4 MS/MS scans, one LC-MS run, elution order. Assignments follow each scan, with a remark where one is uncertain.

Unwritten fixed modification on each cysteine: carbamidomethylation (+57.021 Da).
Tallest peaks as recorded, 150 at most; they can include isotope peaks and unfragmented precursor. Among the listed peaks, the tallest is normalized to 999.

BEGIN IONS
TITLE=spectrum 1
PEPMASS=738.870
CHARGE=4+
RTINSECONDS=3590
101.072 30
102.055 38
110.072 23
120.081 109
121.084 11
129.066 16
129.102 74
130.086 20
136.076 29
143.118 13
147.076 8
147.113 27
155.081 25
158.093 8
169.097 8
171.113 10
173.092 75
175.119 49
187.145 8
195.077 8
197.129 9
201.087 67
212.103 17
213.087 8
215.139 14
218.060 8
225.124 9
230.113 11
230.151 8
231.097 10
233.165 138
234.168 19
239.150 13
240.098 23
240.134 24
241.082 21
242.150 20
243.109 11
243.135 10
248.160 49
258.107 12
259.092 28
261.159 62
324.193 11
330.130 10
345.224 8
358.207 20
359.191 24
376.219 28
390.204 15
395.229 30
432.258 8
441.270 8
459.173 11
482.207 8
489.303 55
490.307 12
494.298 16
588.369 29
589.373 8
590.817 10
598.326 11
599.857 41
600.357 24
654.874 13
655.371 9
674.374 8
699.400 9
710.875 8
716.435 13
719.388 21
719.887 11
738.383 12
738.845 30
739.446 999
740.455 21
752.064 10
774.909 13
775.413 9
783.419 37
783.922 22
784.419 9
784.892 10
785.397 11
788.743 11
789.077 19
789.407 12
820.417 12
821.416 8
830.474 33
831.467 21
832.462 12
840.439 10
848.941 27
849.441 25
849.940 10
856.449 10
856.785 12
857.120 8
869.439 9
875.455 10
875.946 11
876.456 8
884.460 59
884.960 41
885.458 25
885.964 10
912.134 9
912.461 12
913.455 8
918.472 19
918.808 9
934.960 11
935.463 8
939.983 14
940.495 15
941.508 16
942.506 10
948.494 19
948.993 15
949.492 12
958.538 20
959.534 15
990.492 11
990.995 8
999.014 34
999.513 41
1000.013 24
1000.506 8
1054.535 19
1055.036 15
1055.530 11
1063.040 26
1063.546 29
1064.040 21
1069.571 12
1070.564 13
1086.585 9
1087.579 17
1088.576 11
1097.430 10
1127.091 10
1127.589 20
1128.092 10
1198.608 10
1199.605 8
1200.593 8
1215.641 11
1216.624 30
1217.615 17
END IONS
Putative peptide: AEEEIQKQTQAMQELHRVELEREK, probability 90%
Modified residues: none
Calculated mass: 2951.4771 Da
Matched intensity: 30%
Bonds covered: 16 of 23
Order not shown by the fragments: A1-E2, I5-Q6, H16-E19, L20-E21, R22-E23
Assigned peaks: 101.072 (immonium Q), 102.055 (immonium E), 110.072 (immonium H), 129.102 (y1-H2O), 130.086 (y1-NH3), 147.113 (y1), 173.092 (a2), 201.087 (b2), 330.130 (b3), 358.207 (int(KQT)), 432.258 (y3), 459.173 (b4), 598.326 (y9^2+), 654.874 (y10^2+), 655.371 (y10^2+ 13C), 674.374 (y5), 710.875 (y11-NH3^2+), 719.388 (y11^2+), 719.887 (y11^2+ 13C), 774.909 (y12-NH3^2+), 775.413 (y12-NH3^2+ 13C), 783.419 (y12^2+), 783.922 (y12^2+ 13C), 784.419 (y12^2+ 13C2), 840.439 (y13-NH3^2+), 848.941 (y13^2+), 849.441 (y13^2+ 13C), 849.940 (y13^2+ 13C2), 875.455 (y14-H2O^2+), 875.946 (y14-NH3^2+), 884.460 (y14^2+), 884.960 (y14^2+ 13C), 885.458 (y14^2+ 13C2), 885.964 (y14^2+ 13C3), 939.983 (y15-NH3^2+), 948.494 (y15^2+), 948.993 (y15^2+ 13C), 949.492 (y15^2+ 13C2), 990.492 (y16-NH3^2+), 990.995 (y16-NH3^2+ 13C), 999.014 (y16^2+), 999.513 (y16^2+ 13C), 1000.013 (y16^2+ 13C2), 1000.506 (y16^2+ 13C3), 1054.535 (y17-NH3^2+), 1055.036 (y17-NH3^2+ 13C), 1055.530 (y17-NH3^2+ 13C2), 1063.040 (y17^2+), 1063.546 (y17^2+ 13C), 1064.040 (y17^2+ 13C2), 1127.091 (y18^2+), 1127.589 (y18^2+ 13C), 1128.092 (y18^2+ 13C2)

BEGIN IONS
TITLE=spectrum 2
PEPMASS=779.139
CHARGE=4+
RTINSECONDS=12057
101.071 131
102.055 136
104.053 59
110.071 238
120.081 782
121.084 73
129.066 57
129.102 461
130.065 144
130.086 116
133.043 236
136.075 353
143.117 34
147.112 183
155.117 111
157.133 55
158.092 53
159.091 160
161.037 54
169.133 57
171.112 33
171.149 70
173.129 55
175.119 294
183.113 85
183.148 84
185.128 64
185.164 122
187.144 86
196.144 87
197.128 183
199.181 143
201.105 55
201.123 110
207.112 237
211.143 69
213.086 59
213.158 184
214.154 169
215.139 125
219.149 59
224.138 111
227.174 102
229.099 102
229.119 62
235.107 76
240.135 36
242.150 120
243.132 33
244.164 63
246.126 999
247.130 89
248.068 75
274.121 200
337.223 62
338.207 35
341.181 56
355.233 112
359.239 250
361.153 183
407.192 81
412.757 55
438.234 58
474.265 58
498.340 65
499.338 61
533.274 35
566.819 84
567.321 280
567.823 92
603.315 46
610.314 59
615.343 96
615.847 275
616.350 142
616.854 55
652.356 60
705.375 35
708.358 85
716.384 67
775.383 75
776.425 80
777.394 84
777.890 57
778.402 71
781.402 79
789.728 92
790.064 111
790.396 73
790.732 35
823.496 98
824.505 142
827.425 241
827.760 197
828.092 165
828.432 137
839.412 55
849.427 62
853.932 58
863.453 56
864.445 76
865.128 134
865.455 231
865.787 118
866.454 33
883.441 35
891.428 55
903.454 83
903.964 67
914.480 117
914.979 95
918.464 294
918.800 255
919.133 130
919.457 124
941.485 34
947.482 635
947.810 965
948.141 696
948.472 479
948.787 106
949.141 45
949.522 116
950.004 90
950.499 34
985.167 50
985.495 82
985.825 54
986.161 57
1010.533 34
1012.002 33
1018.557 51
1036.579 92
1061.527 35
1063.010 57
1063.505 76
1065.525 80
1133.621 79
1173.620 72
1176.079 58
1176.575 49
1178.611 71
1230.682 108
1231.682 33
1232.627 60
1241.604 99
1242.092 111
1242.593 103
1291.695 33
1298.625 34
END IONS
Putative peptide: CLSCILAQQPDRLRDEELAELEDALR, probability 90%
Modified residues: only the fixed ones
Calculated mass: 3112.5281 Da
Matched intensity: 43%
Bonds covered: 12 of 25
Order not shown by the fragments: A7-D11, R12-E20, A24-L25
Assigned peaks: 101.071 (immonium Q), 102.055 (immonium E), 133.043 (a1), 158.092 (y1-NH3), 175.119 (y1), 229.119 (y4-NH3^2+), 246.126 (a2), 247.130 (a2 13C), 274.121 (b2), 359.239 (y3), 361.153 (b3), 474.265 (y4), 603.315 (y5), 716.384 (y6), 789.728 (y20^3+), 790.064 (y20^3+ 13C), 790.396 (y20^3+ 13C2), 790.732 (y20^3+ 13C3), 827.425 (y21^3+), 827.760 (y21^3+ 13C), 828.092 (y21^3+ 13C2), 828.432 (y21^3+ 13C3), 865.128 (y22^3+), 865.455 (y22^3+ 13C), 865.787 (y22^3+ 13C2), 914.480 (y15^2+), 914.979 (y15^2+ 13C), 918.464 (y23^3+), 918.800 (y23^3+ 13C), 919.133 (y23^3+ 13C2), 947.482 (y24^3+), 947.810 (y24^3+ 13C), 948.141 (y24^3+ 13C2), 948.472 (y24^3+ 13C3), 985.167 (y25^3+), 985.495 (y25^3+ 13C), 985.825 (y25^3+ 13C2), 986.161 (y25^3+ 13C3), 1012.002 (y17-NH3^2+)

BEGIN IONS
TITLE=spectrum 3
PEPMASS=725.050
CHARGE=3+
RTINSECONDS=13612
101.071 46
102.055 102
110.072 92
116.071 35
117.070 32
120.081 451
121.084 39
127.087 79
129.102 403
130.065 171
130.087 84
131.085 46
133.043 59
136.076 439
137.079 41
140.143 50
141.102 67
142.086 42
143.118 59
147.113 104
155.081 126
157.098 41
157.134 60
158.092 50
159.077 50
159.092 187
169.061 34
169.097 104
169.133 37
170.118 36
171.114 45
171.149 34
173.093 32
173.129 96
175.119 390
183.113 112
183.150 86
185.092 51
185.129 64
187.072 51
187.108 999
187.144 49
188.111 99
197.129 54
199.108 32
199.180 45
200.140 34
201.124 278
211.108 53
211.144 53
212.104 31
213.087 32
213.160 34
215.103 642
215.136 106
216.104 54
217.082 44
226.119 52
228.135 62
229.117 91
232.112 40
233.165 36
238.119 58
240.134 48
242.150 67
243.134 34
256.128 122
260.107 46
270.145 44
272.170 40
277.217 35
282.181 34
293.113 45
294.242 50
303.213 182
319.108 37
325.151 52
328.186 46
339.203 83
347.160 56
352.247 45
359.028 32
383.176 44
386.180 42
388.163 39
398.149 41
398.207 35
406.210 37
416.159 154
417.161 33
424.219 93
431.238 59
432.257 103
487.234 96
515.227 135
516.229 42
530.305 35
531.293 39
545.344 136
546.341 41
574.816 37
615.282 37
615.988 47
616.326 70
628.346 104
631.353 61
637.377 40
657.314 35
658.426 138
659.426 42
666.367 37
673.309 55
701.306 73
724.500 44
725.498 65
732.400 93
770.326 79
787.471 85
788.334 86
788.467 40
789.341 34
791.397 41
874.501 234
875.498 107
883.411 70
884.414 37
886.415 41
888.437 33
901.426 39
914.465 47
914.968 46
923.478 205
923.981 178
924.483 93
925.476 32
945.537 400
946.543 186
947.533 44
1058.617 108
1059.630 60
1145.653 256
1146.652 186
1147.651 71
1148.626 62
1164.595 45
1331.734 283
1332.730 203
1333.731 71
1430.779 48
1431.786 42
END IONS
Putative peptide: DVLPGTCVWSIASELIEKR, probability 99%
Modified residues: only the fixed ones
Calculated mass: 2172.1249 Da
Matched intensity: 58%
Bonds covered: 13 of 18
Order not shown by the fragments: D1-V2, P4-V8
Assigned peaks: 102.055 (immonium E), 127.087 (int(PG-CO)), 133.043 (immonium C(cam)), 155.081 (int(PG)), 157.134 (int(IA-CO)), 158.092 (y1-NH3), 159.077 (int(GT)), 159.092 (immonium W), 173.129 (int(SI-CO)), 175.119 (y1), 183.113 (int(SI-H2O)), 183.150 (int(LP-CO)), 185.129 (int(IA)), 187.108 (a2), 188.111 (a2 13C), 201.124 (int(SI)), 211.144 (int(LP)), 213.160 (int(VL)), 215.103 (b2), 216.104 (b2 13C), 217.082 (int(SE)), 232.112 (int(CV-CO)), 238.119 (int(PGT-H2O)), 243.134 (int(EL)), 256.128 (int(PGT)), 260.107 (int(CV)), 303.213 (y2), 319.108 (int(GTC)), 328.186 (b3), 416.159 (int(PGTC)), 417.161 (int(PGTC) 13C), 432.257 (y3), 515.227 (int(PGTCV)), 516.229 (int(PGTCV) 13C), 545.344 (y4), 615.988 (y16^3+), 616.326 (y16^3+ 13C), 658.426 (y5), 659.426 (y5 13C), 666.367 (y11^2+), 701.306 (int(PGTCVW)), 787.471 (y6), 788.467 (y6 13C), 874.501 (y7), 875.498 (y7 13C), 914.465 (y16-H2O^2+), 914.968 (y16-H2O^2+ 13C), 923.478 (y16^2+), 923.981 (y16^2+ 13C), 924.483 (y16^2+ 13C2), 945.537 (y8), 946.543 (y8 13C), 1058.617 (y9), 1145.653 (y10), 1146.652 (y10 13C), 1147.651 (y10 13C2), 1331.734 (y11), 1332.730 (y11 13C), 1333.731 (y11 13C2)

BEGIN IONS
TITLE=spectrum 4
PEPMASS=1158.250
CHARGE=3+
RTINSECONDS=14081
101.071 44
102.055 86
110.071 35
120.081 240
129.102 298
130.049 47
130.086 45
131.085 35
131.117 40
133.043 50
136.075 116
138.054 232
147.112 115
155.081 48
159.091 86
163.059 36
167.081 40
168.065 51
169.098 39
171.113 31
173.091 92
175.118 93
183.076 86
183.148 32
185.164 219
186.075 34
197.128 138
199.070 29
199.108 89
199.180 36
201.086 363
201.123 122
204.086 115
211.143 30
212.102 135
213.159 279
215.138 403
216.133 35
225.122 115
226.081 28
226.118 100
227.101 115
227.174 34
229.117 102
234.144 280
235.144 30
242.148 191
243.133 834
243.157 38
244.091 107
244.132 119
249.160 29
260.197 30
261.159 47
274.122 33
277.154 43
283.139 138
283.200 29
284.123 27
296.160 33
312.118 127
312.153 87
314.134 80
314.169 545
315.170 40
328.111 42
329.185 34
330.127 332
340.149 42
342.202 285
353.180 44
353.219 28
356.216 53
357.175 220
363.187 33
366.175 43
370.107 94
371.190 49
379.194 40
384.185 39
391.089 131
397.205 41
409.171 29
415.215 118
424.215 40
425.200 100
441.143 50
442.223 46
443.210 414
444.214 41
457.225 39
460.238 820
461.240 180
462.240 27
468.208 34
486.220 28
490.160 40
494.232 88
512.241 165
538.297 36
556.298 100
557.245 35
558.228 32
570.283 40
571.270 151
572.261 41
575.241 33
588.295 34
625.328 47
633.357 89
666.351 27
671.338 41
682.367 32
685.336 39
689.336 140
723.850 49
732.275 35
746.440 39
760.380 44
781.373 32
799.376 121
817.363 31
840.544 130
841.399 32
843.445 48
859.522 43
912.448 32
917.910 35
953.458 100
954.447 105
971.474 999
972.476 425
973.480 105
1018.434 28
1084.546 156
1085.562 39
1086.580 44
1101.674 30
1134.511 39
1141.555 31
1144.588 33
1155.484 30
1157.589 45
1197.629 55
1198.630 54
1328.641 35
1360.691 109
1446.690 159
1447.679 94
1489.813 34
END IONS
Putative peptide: IEAELQDICN[+0.9840]DVLELLDKYLIPNATQPESK, probability 55% or IEAELQ[+0.9840]DICNDVLELLDKYLIPNATQPESK, probability 30%
These differ only in where the modification sits.
Assigned peaks, assuming the first: 101.071 (immonium Q), 102.055 (immonium E), 129.102 (y1-H2O), 130.086 (y1-NH3), 133.043 (immonium C(cam)), 136.075 (immonium Y), 147.112 (y1), 173.091 (y3-H2O^2+), 183.076 (int(EA-H2O)), 183.148 (int(IP-CO)), 185.164 (int(VL-CO)), 199.108 (int(PE-CO)), 199.180 (int(LL-CO)), 201.086 (int(EA)), 201.123 (int(DI-CO)), 211.143 (int(IP)), 212.102 (int(PN)), 213.159 (int(VL)), 215.138 (a2), 216.133 (y2-H2O), 225.122 (b2-H2O), 226.118 (int(QP)), 227.101 (int(PE)), 227.174 (int(LL)), 229.117 (int(DI)), 234.144 (y2), 242.148 (int(LQ)), 243.133 (b2), 244.091 (int(QD)), 249.160 (int(YL-CO)), 274.122 (int(IC)), 277.154 (int(YL)), 283.139 (int(PNA)), 296.160 (b3-H2O), 312.118 (int(EAE-H2O)), 314.134 (int(PES)), 314.169 (b3), 315.170 (b3 13C), 330.127 (int(EAE)), 342.202 (int(VLE)), 353.180 (int(ELQ-H2O)), 356.216 (int(LEL)), 357.175 (int(LQD)), 363.187 (y3), 371.190 (int(ELQ)), 384.185 (int(PNAT)), 391.089 (int(CN[+0.9840]D)), 415.215 (a4), 425.200 (b4-H2O), 442.223 (y4-H2O), 443.210 (b4), 444.214 (b4 13C), 457.225 (int(DVLE)), 460.238 (y4), 461.240 (y4 13C), 462.240 (y4 13C2), 486.220 (int(ELQD)), 490.160 (int(CN[+0.9840]DV)), 512.241 (int(PNATQ)), 556.298 (b5), 570.283 (y5-H2O), 571.270 (y5-NH3), 588.295 (y5), 666.351 (b6-H2O), 671.338 (y6-H2O), 689.336 (y6), 760.380 (y7), 781.373 (b7-H2O), 799.376 (b7), 953.458 (y9-H2O), 954.447 (y9-NH3), 971.474 (y9), 972.476 (y9 13C), 973.480 (y9 13C2), 1084.546 (y10), 1197.629 (y11), 1198.630 (y11 13C), 1360.691 (y12)

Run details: In terms of species, the sample is from Homo sapiens. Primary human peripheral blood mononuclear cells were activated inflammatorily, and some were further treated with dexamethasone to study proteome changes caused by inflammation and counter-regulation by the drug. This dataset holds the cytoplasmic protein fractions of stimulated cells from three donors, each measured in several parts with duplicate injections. Recorded for this sample: material: peripheral blood mononuclear cells; treatment: inflammatory stimulation; extract: cytoplasmic protein fraction; method: Q Exactive, shotgun LC-MS/MS. Digestion protease: trypsin. The fragments were produced by HCD.